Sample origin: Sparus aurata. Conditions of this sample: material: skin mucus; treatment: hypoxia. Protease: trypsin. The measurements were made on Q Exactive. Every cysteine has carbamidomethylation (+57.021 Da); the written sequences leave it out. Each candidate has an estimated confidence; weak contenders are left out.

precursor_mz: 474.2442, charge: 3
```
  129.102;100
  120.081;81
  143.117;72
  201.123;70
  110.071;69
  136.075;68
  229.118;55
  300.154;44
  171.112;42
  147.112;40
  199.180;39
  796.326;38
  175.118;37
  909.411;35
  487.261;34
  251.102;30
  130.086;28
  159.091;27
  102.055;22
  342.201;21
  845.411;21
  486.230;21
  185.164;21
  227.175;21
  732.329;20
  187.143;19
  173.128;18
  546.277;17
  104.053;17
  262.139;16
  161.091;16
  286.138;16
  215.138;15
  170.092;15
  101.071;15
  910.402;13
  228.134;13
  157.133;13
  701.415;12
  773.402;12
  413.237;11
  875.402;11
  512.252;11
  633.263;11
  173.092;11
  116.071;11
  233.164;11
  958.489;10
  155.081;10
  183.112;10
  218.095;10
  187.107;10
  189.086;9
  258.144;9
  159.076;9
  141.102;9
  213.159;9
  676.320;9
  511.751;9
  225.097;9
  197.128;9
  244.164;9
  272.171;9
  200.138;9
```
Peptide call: VADLLLYM[Oxidation]HSKD
Confidence in the match: very high, 99%
PTMs: oxidation on M8 | Intensity explained: 37% | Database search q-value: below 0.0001 | Taxon: Sparus aurata | Residues the ladder does not order: V1-A2, H9-S10, K11-D12
Fragment matches:
| m/z | ion |
|---|---|
| 262.14 | y2 |
| 486.23 | y4 |
| 633.26 | y5 |
| 796.33 | y6 |
| 909.41 | y7 |
| 511.75 | y8++ |
| 171.11 | b2 |
| 286.14 | b3 |
| 732.33 | y6-CH4SO |
| 845.41 | y7-CH4SO |
| 958.49 | y8-CH4SO |
| 143.12 | a2 |
| 258.14 | a3 |
| 300.15 | int. ADL |
| 342.20 | int. DLL |
| 413.24 | int. ADLL |
| 104.05 | M immonium |
| 110.07 | H immonium |
| 136.08 | Y immonium |
| 512.25 | y8++ 13C |